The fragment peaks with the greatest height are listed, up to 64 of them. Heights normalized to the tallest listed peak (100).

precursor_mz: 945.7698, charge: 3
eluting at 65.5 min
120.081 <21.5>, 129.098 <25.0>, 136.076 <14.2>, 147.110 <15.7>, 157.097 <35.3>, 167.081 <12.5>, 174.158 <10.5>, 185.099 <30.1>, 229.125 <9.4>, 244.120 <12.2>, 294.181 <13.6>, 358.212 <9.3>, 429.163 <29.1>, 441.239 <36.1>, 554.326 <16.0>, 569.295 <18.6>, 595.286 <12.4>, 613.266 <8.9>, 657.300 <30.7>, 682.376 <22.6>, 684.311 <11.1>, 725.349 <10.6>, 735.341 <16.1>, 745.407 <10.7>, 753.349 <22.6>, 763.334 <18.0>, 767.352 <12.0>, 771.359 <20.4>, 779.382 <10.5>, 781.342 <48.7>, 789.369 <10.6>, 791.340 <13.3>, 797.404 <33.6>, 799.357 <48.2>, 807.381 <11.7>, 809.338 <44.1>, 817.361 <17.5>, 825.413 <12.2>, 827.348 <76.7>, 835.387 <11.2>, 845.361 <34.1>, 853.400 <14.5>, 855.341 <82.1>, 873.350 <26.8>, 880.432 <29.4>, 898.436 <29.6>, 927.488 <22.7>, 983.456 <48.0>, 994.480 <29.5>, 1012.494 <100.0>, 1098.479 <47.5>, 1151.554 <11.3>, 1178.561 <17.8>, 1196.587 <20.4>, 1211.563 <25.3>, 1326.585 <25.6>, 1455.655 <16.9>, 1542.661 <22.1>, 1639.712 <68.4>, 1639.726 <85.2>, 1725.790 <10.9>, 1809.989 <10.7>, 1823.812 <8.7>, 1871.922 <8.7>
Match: IPTEIQDTNPSPSEDLDYYSEFFK [0.98]
Elemental formula: C128H183N27O46
Calculated mass: 2834.2811 Da
Error: +2.3 ppm
Explained intensity: 44%
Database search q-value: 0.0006
Precursor neutral mass: 2834.288 Da
Residues the ladder does not order: I1-E4, P10-S11, Y18-F22, F23-K24
Peak assignments: immonium F at 120.081; immonium Y at 136.076; y2 at 294.181; internal PSED at 429.163; b4 at 441.239; b5 at 554.326; internal PTEIQ at 569.295; b6 at 682.376; y12-NH3(2+) at 763.334; b7-H2O at 779.382; b7 at 797.404; b8-H2O at 880.432; b8 at 898.436; y7 at 983.456; b9-H2O at 994.480; b9 at 1012.494; y8 at 1098.479; b11-H2O at 1178.561; b11 at 1196.587; y9 at 1211.563; y10 at 1326.585; y11 at 1455.655; y12 at 1542.661; y13 at 1639.712; y15 at 1823.812

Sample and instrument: The digest was prepared with trypsin.